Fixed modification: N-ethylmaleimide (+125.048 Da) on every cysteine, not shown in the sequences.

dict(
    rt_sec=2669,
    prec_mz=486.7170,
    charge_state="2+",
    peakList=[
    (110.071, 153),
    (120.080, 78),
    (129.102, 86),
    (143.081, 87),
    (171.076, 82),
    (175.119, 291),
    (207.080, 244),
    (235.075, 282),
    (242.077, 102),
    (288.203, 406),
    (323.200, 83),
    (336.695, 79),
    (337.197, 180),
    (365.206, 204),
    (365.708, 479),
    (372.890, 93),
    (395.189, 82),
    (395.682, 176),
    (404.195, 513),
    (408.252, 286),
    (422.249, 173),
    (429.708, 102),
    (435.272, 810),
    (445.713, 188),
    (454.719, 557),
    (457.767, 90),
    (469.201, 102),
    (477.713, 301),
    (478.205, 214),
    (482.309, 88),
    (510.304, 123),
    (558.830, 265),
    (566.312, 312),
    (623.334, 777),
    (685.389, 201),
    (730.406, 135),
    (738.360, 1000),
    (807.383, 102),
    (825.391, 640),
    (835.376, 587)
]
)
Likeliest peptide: M[Oxidation]SDGMFLR
Reliability: very high
Calculated monoisotopic mass: 971.4205 Da
Error: -1.1 ppm
Intensity explained: 61%
Bonds covered: 7 of 7
Measured neutral mass: 971.419 Da
Fragment assignments:
y_1: 175.119
y_2: 288.203
y_3: 435.272
y_4: 566.312
y_5: 623.334
y_6: 738.360
y_7: 825.391
b_2: 235.075
y_7-H2O: 807.383
y_7-H2O^2: 404.195
b_2-CH4SO: 171.076
a_2: 207.080
parent-CH4SO^2: 454.719
parent-H2O^2: 477.713
parent-NH3^2: 478.205
Imm-F: 120.080

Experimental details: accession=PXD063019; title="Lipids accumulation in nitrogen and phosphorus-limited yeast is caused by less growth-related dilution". The study's record names Yarrowia lipolytica and Rhodotorula toruloides. The sample: strain: IFO0880; material: cells; method: label-free data-dependent acquisition, Orbitrap Fusion Lumos. The proteins underwent trypsin digestion. Acquired with HCD fragmentation.